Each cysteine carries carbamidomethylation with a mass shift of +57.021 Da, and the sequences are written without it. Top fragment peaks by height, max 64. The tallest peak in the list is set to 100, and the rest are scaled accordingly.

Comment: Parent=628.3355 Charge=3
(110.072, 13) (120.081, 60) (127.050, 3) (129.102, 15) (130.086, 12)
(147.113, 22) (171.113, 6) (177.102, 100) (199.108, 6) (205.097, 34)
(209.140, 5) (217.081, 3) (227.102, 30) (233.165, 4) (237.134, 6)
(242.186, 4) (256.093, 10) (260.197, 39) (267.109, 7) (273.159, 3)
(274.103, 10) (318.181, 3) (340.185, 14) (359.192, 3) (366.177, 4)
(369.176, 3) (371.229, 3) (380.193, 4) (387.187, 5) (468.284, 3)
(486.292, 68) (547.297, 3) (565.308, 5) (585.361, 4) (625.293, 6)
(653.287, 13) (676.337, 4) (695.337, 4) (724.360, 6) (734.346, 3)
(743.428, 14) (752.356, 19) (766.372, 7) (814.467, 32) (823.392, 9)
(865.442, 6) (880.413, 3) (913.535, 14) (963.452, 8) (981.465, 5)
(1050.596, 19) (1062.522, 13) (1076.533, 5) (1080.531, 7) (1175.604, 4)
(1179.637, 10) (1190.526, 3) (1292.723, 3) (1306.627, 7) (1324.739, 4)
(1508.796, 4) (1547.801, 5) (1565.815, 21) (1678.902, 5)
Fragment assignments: y1 at 147.11 | y2 at 260.20 | y4 at 486.29 | y5 at 585.36 | y7 at 743.43 | y8 at 814.47 | y9 at 913.54 | y10 at 1050.60 | y11 at 1179.64 | y12 at 1292.72 | y14 at 1508.80 | y15 at 1565.82 | y16 at 1678.90 | b2 at 205.10 | b3 at 318.18 | y1-18 at 129.10 | y1-17 at 130.09 | y2-18 at 242.19 | y3-18 at 371.23 | y4-18 at 468.28 | y15-18 at 1547.80 | a2 at 177.10 | internal-IG at 171.11 | internal-PE-28 at 199.11 | internal-HV-28 at 209.14 | internal-SE at 217.08 | internal-PE at 227.10 | internal-HV at 237.13 | internal-GSE-18 at 256.09 | internal-EH at 267.11 | internal-GSE at 274.10 | internal-PEI at 340.19 | internal-EHV at 366.18 | internal-IEH at 380.19 | internal-IGSE at 387.19 | immonium H at 110.07 | immonium F at 120.08
First choice: GFIGSEIEHVAGTVPEIK
Confidence: confident, 99%
Mods: none
Precursor mass error: +0.6 ppm
From protein: Muscle-specific protein 300 kDa isoform X1 (LOC118265080, A0A9R0F4L3)
Measured neutral mass: 1881.985 Da

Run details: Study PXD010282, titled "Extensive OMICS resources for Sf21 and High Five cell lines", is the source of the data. Species in the dataset: Spodoptera frugiperda and Trichoplusia ni. Digestion enzyme: trypsin. Fragments with a clear isotope pattern were recalculated as singly charged ions.